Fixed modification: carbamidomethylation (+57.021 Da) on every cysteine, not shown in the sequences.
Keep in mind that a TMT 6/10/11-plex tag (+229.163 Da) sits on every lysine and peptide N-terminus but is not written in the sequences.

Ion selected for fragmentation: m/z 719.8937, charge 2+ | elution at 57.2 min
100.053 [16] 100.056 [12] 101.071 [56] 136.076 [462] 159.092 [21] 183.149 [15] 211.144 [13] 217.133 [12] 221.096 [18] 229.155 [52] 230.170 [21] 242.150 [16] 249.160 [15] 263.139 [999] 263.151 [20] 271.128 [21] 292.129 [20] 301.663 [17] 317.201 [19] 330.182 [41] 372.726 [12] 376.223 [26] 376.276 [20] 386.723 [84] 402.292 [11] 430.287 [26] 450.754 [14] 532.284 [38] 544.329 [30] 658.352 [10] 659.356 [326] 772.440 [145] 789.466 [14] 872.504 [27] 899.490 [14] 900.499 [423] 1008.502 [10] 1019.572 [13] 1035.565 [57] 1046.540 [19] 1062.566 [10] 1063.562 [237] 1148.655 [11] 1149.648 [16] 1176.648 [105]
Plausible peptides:
1. SLNDLQYLPF	very high
Mods: only the fixed ones
Elemental formula: C65[13C]4H104N13[15N]O19
Calculated monoisotopic mass: 1437.7707 Da
Bonds covered: 8 of 9
Termini: one end was not made by the enzyme
Fragment ions:
100.053 [16](?) 100.056 [12](?) 101.071 [56](imm Q) 136.076 [462](imm Y) 159.092 [21](?) 183.149 [15](int LP-CO) 211.144 [13](int LP) 217.133 [12](?) 221.096 [18](?) 229.155 [52](?) 230.170 [21](tag ion) 242.150 [16](int LQ) 249.160 [15](?) 263.139 [999](y2) 263.151 [20](?) 271.128 [21](?) 292.129 [20](int QY) 301.663 [17](?) 317.201 [19](b1) 330.182 [41](?) 372.726 [12](?) 376.223 [26](y3) 376.276 [20](?) 386.723 [84](?) 402.292 [11](a2) 430.287 [26](b2) 450.754 [14](?) 532.284 [38](?) 544.329 [30](b3) 658.352 [10](?) 659.356 [326](b4) 772.440 [145](b5) 789.466 [14](?) 872.504 [27](a6) 899.490 [14](?) 900.499 [423](b6) 1008.502 [10](?) 1019.572 [13](?) 1035.565 [57](a7) 1046.540 [19](b7-NH3) 1062.566 [10](?) 1063.562 [237](b7) 1148.655 [11](a8) 1149.648 [16](?) 1176.648 [105](b8)

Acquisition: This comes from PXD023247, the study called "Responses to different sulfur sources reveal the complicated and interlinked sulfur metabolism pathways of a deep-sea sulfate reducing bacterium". The sample material stems from Oceanidesulfovibrio marinus. The protease here was trypsin. Data were collected with HCD fragmentation on Q Exactive Plus.